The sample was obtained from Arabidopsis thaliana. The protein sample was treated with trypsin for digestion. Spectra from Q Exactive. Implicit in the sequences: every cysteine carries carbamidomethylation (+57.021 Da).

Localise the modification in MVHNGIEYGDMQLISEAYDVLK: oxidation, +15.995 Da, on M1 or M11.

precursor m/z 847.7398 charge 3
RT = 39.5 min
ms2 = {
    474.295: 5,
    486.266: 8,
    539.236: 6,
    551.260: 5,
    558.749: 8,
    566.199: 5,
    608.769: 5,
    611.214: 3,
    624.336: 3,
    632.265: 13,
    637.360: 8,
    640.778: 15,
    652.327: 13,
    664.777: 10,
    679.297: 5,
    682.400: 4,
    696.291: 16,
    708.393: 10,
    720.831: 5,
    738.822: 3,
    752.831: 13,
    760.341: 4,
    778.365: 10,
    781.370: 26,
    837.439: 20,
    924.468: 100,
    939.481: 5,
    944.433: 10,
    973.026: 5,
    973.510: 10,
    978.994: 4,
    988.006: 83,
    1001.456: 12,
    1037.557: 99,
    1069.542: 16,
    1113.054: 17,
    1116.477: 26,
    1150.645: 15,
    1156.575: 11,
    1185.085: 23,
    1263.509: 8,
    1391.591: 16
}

Site = M11; peptide = MVHNGIEYGDM[+15.9949]QLISEAYDVLK. Modification at M11 explains b6 at 652.327, b7 at 781.370 and b10 at 1116.477; modification at M1 does not.

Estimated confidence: very high
Peaks accounted for: 924.468 [y8] | 1037.557 [y9] | 781.370 [b7] | 1116.477 [b10] | 837.439 [y7] | 696.291 [b12^2] | 1391.591 [b12] | 1150.645 [y10] | 632.265 [b11^2] | 652.327 [b6] | 752.831 [b13^2] | 1001.456 [b9] | 708.393 [y6] | 944.433 [b8] | 1263.509 [b11] | 637.360 [y5] | 558.749 [b10^2] | 539.236 [b5] | 474.295 [y4] | 624.336 [a6]